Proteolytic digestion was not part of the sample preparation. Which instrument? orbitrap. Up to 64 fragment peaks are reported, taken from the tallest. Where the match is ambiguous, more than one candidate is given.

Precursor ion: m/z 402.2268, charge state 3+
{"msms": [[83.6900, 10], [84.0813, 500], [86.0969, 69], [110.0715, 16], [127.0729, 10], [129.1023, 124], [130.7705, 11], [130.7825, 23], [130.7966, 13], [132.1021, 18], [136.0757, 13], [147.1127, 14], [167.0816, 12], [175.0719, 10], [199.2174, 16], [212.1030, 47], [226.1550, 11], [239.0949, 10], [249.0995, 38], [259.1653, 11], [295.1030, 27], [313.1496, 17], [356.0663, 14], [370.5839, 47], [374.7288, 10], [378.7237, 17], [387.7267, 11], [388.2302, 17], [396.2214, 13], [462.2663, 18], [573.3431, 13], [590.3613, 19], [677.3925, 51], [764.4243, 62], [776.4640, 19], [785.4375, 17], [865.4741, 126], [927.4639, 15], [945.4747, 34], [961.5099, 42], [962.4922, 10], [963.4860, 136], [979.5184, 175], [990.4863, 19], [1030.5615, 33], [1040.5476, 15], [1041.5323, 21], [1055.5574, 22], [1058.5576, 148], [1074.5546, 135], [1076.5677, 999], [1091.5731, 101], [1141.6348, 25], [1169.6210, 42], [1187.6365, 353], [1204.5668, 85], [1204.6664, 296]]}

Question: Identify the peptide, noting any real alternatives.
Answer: KPNTSSKRSSL, probability 99%

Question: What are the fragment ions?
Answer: 84.0813 [imm. K-17], 86.0969 [imm. L/I], 132.1021 [y1], 175.0719 [int SS], 212.1030 [int PN], 226.1550 [b2], 313.1496 [int PNT], 396.2214 [prec-18^3], 462.2663 [y4], 590.3613 [y5], 677.3925 [y6], 764.4243 [y7], 865.4741 [y8], 961.5099 [y9-18], 962.4922 [y9-17], 979.5184 [y9], 1055.5574 [b10-18], 1058.5576 [y10-18], 1076.5677 [y10], 1204.6664 [prec]

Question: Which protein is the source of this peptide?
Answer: GPI ethanolamine phosphate transferase, stabilizing subunit (PIGF, Q07326), residues 63 to 73.

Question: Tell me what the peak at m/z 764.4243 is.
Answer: m/z 764.4243, ion y7, the last 7 residues (SSKRSSL), charge 1+.

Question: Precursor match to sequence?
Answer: Error +1.2 ppm vs. calculated m/z 402.2263.

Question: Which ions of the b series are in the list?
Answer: b2.